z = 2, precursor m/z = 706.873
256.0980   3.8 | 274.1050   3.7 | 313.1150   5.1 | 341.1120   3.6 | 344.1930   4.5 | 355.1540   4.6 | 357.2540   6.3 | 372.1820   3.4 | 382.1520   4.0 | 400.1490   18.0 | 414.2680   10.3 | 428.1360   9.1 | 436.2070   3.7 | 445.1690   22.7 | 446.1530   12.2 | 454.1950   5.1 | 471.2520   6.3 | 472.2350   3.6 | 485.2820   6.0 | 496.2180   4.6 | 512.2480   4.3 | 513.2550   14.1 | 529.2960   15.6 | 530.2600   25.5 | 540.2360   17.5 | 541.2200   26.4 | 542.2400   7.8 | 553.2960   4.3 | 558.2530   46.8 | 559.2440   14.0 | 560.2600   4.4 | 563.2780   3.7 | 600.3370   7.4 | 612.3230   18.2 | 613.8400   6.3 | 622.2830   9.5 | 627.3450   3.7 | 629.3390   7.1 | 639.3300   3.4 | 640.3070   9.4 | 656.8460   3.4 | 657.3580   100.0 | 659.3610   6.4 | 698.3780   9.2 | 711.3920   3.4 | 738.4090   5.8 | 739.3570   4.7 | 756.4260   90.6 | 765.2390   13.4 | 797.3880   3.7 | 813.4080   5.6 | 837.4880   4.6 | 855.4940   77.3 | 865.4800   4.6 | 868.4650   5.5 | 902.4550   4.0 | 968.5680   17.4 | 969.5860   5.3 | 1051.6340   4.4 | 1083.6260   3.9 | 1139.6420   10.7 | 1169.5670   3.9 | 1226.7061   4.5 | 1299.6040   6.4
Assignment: DASGNIVVGAN(deam)GLPK
Conf.: 99%
PTMs: deamidation on N11; Chemical formula: C60H101N17O22; Explained intensity: 65%; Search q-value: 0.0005; Precursor neutral mass: 1411.731 Da; Stretches of unproven order: D1-A2, G4-N5, P14-K15
What each peak is: 274.11 = b_3, 313.12 = b_4-H2O, 357.25 = y_3, 414.27 = y_4, 428.14 = b_5-NH3, 445.17 = b_5, 529.30 = y_5, 530.26 = a_6, 540.24 = b_6-H2O, 541.22 = b_6-NH3, 558.25 = b_6, 600.34 = y_6, 613.84 = y_13 2+, 657.36 = y_7, 739.36 = b_8-NH3, 756.43 = y_8, 813.41 = b_9, 855.49 = y_9, 968.57 = y_10, 1139.64 = y_12, 1169.57 = b_13

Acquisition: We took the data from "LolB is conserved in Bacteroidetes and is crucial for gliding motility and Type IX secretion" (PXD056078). Origin (species): Flavobacterium johnsoniae. Digestion enzyme: trypsin. Acquired on timsTOF Pro.